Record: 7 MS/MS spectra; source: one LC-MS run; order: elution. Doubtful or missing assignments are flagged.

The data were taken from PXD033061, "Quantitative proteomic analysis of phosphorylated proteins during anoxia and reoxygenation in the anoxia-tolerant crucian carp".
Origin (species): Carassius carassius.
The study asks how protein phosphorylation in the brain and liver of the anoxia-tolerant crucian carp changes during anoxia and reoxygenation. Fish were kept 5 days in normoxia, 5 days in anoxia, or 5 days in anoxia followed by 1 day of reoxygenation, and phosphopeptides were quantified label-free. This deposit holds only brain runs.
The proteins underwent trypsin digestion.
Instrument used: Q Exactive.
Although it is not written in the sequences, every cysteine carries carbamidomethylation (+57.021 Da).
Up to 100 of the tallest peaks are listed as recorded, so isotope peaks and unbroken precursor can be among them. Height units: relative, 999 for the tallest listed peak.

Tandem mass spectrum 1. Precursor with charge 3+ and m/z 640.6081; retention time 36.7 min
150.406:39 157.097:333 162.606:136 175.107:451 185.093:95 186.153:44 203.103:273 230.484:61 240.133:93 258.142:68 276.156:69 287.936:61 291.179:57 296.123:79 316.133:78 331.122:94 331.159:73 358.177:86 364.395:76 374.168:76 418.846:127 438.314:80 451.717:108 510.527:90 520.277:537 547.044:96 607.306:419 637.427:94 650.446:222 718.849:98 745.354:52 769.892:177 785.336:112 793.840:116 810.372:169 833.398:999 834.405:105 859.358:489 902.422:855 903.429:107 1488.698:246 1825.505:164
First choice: TTMSNEQKS(ph)PESPFEK
Confidence: fairly high
Close rivals: none close
Molecular formula: C77H123N20O33PS
Monoisotopic mass: 1918.8020 Da
Mass error: +0.3 ppm
Explained intensity: 69%
Cleavages seen: 6 of 15
Source protein: Reticulon (LOC113049099, A0A6P6K797)
Order taken from the database: S4-S9, P10-E11, P13-F14, E15-K16
Fragment assignments:
276.156 → y2
520.277 → y4
607.306 → y5
833.398 → y7
793.840 → y13^2
859.358 → y14^2
203.103 → b2
258.142 → y2-18
902.422 → y8-98
451.717 → y8-98^2
1488.698 → y13-98
810.372 → y14-98^2
185.093 → b2-18
316.133 → b3-18
175.107 → a2
331.122 → int SNE
374.168 → int PFE
834.405 → y7 isotope
903.429 → y8-98 isotope

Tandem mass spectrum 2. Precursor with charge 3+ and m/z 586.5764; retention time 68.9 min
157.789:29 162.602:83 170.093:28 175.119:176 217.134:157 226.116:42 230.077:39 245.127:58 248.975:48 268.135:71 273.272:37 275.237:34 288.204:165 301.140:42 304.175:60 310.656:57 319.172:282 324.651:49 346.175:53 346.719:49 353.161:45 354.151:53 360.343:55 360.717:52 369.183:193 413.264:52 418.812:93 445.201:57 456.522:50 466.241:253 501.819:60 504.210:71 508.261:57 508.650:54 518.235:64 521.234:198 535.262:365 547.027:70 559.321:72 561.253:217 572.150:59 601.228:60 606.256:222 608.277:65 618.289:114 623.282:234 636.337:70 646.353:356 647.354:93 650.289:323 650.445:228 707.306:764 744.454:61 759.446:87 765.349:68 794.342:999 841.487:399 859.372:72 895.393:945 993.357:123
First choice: YKDNPFTSGDS(ph)FGSR
Confidence: high
Close rivals: none close
Molecular formula: C73H105N20O29P
Monoisotopic mass: 1756.7094 Da
Mass error: -1.2 ppm
Explained intensity: 53%
Cleavages seen: 6 of 14
Source protein: ADP-ribosylation factor GTPase-activating protein 2 (LOC113118667, A0A6P6REA6)
Order taken from the database: Y1-N4, T7-S11, G13-S14
Fragment assignments:
175.119 → y1
319.172 → y3
466.241 → y4
521.234 → b4
618.289 → b5
765.349 → b6
245.127 → y2-17
535.262 → y5-98
268.135 → y5-98^2
650.289 → y6-98
707.306 → y7-98
794.342 → y8-98
895.393 → y9-98
504.210 → b4-17
230.077 → int DN
346.175 → int PFT

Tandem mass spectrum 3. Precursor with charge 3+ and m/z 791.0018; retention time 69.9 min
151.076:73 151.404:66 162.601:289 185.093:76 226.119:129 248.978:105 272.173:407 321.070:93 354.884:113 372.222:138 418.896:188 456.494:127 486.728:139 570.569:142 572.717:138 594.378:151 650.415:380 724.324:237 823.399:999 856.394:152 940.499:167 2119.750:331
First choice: TDHGAEIVYQSPDISM(ox)DGS(ph)PR
Confidence: low
Close rivals: TDHGAEIVYQS(ph)PDISM(ox)DGSPR (very low)
Positional isomers that this scan does not fully resolve.
Fragment assignments (best match):
272.173 → y2
724.324 → b7
823.399 → b8

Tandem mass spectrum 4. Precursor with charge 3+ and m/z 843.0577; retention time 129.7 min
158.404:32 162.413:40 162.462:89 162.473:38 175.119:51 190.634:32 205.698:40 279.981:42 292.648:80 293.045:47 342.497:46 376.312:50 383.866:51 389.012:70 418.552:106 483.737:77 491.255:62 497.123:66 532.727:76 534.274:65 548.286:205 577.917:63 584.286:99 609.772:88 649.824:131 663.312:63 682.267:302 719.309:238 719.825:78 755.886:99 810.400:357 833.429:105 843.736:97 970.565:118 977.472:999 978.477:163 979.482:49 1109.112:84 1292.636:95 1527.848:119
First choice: RRS(ph)SDPLGDTASNLGSAVDELMR
Confidence: low
Close rivals: RRSS(ph)DPLGDTASNLGSAVDELMR (low)
Positional isomers that this scan does not fully resolve.
Fragment assignments (best match):
175.119 → y1
548.286 → y4
663.312 → y5
977.472 → y9
682.267 → b5
532.727 → b9^2
719.309 → b13^2
584.286 → b5-98
292.648 → b5-98^2
483.737 → b9-98^2
609.772 → b11-18^2
810.400 → precursor-98^3
978.477 → y9 isotope
979.482 → y9 2nd isotope

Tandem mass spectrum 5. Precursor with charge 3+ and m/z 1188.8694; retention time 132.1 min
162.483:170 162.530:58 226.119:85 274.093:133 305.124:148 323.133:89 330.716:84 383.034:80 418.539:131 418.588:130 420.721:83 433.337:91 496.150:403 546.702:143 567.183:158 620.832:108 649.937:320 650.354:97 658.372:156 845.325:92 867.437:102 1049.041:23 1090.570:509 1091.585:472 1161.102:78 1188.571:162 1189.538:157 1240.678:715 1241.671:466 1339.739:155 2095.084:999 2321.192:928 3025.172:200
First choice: (pyro)-QS(ph)SMDAEGNFNPQPADTSSVVVPEKLDHFINK
Confidence: very low
Close rivals: (pyro)-QSS(ph)MDAEGNFNPQPADTSSVVVPEKLDHFINK (very low)
Positional isomers that this scan does not fully resolve.
Fragment assignments (best match):
658.372 → y5
1240.678 → y10
620.832 → y10^2
1339.739 → y11
2321.192 → y21
1161.102 → y21^2
1241.671 → y10 isotope

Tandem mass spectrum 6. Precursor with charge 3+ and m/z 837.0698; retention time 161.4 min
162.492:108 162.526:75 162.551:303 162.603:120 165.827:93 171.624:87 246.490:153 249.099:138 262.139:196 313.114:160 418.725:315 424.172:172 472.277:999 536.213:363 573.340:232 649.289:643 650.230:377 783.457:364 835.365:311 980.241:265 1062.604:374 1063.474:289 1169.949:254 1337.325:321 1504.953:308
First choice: (pyro)-QHGTELWLDSQAPLS(ph)PTLPLDK
Confidence: fairly high
Close rivals: none close
Molecular formula: C110H170N27O38P
Monoisotopic mass: 2508.1938 Da
Mass error: -2.5 ppm
Explained intensity: 52%
Cleavages seen: 8 of 21
Source protein: ADP-ribosylation factor GTPase-activating protein 3 (arfgap3, A0A6P6K177)
Order taken from the database: Q1-H2, G3-E5, L8-D9, S10-S15, P16-L18, P19-L20, D21-K22
Fragment assignments:
262.139 → y2
472.277 → y4
783.457 → y7
249.099 → b2
536.213 → b5
649.289 → b6
835.365 → b7
1063.474 → b9
1062.604 → y10-98

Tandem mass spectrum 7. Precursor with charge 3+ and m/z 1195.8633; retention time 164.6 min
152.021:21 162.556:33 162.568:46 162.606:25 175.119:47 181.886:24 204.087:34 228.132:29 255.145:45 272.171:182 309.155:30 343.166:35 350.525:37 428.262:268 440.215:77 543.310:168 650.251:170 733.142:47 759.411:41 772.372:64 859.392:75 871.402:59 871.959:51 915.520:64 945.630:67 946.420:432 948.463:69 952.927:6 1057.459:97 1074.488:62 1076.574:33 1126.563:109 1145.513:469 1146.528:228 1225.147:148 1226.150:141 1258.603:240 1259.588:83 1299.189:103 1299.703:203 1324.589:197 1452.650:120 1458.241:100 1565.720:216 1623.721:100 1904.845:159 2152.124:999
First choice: DYLGDFIEHYAQLGPSS(ph)PEQIAQSSGGDDGVPR
Confidence: medium
Close rivals: DYLGDFIEHYAQLGPS(ph)SPEQIAQSSGGDDGVPR (very low)
Positional isomers that this scan does not fully resolve.
Source protein: Transcriptional activator protein Pur-beta-like (LOC113054688, A0A6P6KXW9)
Fragment assignments (best match):
175.119 → y1
272.171 → y2
428.262 → y4
772.372 → y8
859.392 → y9
946.420 → y10
1074.488 → y11
1145.513 → y12
1258.603 → y13
1324.589 → b11
1452.650 → b12
1565.720 → b13
255.145 → y2-17
1057.459 → y11-17